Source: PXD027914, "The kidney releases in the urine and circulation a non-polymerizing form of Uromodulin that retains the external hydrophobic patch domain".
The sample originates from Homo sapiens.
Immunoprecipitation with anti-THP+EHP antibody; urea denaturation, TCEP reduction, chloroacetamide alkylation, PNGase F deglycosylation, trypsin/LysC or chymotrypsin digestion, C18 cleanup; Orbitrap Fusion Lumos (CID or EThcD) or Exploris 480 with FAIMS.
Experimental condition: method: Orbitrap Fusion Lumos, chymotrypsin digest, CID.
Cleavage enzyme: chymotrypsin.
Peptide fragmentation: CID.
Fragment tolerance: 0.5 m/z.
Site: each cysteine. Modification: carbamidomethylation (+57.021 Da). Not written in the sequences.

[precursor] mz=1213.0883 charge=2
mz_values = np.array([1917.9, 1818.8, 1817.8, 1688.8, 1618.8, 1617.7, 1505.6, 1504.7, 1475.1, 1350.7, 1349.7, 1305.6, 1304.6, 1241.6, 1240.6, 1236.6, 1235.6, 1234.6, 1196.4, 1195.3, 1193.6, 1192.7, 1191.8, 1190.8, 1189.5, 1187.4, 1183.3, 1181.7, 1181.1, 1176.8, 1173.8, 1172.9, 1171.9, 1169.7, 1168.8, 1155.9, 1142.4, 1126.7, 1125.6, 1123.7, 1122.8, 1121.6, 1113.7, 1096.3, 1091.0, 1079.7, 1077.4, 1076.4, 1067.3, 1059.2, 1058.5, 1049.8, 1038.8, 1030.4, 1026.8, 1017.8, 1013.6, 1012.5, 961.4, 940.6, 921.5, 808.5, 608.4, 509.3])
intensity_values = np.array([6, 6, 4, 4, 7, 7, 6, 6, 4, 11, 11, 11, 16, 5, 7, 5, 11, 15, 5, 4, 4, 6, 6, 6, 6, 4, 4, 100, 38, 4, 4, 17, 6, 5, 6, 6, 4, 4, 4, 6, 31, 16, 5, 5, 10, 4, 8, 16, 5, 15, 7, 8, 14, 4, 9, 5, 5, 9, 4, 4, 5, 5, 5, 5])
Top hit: SM[Oxidation]DNNRNLDLDSIIAEVKAQY - confident
Modified residues: oxidation on M2
Mass error: +1.2 ppm
Bond coverage: 11 of 20
Measured neutral mass: 2424.162 Da
Order not fixed by the main ion series: S1-D3, N4-L8, S12-I13, K18-Q20
Peak identities: y4 (509.3), y5 (608.4), y7 (808.5), y8 (921.5), b8 (961.4), y18(2+) (1038.8), b9-18 (1058.5), b9 (1076.4), b9 iso1 (1077.4), y10 (1121.6), b20(2+) (1122.8), b10 (1189.5), b11 (1304.6), b11 iso1 (1305.6), y12 (1349.7), y12 iso1 (1350.7), b13 (1504.7), b13 iso1 (1505.6), b14 (1617.7), b14 iso1 (1618.8), b15 (1688.8), b16 (1817.8), b16 iso1 (1818.8)